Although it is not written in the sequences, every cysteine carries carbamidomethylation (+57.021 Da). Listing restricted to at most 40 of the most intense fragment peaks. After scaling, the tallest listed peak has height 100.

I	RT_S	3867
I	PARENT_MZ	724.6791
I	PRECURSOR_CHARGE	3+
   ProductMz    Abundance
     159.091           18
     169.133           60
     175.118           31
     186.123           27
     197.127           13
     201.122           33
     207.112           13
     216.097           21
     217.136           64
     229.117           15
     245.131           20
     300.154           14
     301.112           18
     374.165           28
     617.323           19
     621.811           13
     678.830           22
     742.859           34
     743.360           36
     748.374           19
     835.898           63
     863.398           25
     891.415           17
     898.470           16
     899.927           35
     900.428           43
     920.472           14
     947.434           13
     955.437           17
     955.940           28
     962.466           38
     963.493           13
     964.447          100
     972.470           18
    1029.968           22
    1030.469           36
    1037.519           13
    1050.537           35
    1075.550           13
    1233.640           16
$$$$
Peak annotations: 964.447 (y16(2+)), 217.136 (a2), 835.898 (y14(2+)), 900.428 (y15(2+) iso1), 743.360 (y13(2+) iso1), 1030.469 (y17(2+) iso1), 899.927 (y15(2+)), 742.859 (y13(2+)), 175.118 (y1), 955.940 (y16-17(2+)), 678.830 (y12(2+)), 1029.968 (y17(2+)), 245.131 (b2), 972.470 (y9), 159.091 (imm W), 301.112 (internal NGE), 891.415 (y15-17(2+)), 955.437 (y9-17), 621.811 (y11(2+))
Match: IMEQWQNNRPALESNGER
Assignment confidence: confident, 99%
Could also be: none
Elemental formula: C90H142N30O31S | Theoretical neutral mass: 2171.0178 Da | Mass error: -1.1 ppm | Intensity explained: 58% | Backbone bonds with an ion: 9 of 17 | From protein: Spermatosis associated 20 (SPATA20, A0A671Y9M6) | Protein's organism: Sparus aurata | Neutral mass: 2171.015 Da | Order taken from the database: N8-R9, P10-E17

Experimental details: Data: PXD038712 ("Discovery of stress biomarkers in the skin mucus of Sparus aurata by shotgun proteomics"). The sample material stems from Sparus aurata. Sample conditions: material: skin mucus; treatment: hypoxia. Enzyme used for proteolysis: trypsin. For these measurements the instrument was Q Exactive.